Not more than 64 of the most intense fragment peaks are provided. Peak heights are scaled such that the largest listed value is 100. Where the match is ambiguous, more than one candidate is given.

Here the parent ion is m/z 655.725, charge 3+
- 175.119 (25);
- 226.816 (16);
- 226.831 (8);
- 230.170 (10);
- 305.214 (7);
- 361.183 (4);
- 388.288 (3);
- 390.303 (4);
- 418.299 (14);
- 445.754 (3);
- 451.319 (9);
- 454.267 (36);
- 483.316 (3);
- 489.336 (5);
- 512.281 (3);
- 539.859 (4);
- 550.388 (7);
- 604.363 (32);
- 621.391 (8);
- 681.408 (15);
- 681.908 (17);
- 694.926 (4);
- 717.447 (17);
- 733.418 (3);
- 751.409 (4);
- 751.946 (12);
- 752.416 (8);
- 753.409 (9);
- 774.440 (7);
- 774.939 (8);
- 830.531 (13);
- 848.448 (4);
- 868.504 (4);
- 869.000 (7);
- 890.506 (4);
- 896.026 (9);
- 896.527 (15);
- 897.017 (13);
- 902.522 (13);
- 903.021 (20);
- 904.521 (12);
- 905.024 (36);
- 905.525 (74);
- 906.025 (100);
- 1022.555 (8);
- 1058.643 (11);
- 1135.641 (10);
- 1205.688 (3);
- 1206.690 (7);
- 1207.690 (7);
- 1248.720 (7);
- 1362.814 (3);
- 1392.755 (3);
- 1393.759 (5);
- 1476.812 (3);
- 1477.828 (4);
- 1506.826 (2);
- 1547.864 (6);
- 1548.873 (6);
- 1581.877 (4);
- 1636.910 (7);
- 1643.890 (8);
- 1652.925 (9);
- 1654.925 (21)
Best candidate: (+304.21)-LADLLLDNK(+304.21)ADR, 0.99
Elemental formula: C74[13C]14H151N19[15N]4O26
Residues the ladder does not order: N8-K9, A10-D11
Labelled peaks:
- y1, 175.12
- y3, 361.18
- y5²⁺, 454.27
- y6, 1022.56
- y7, 1135.64
- y8, 1248.72
- y9²⁺, 681.41
- y11, 1547.86
- y11²⁺, 774.44
- b1, 418.30
- b2, 489.34
- b3, 604.36
- b4, 717.45
- b5, 830.53
- b7, 1058.64
- b11²⁺, 896.03
- y5-NH3, 890.51
- y5-NH3²⁺, 445.75
- a1, 390.30
- internal-DNK(+304.21)A, 733.42
- tag ion, 305.21
- y9²⁺ M+1, 681.91
- y11²⁺ M+1, 774.94
- b11²⁺ M+1, 896.53
- y11 M+1, 1548.87

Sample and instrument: Peptides were produced with trypsin as the protease. Data acquired on Orbitrap Fusion Lumos.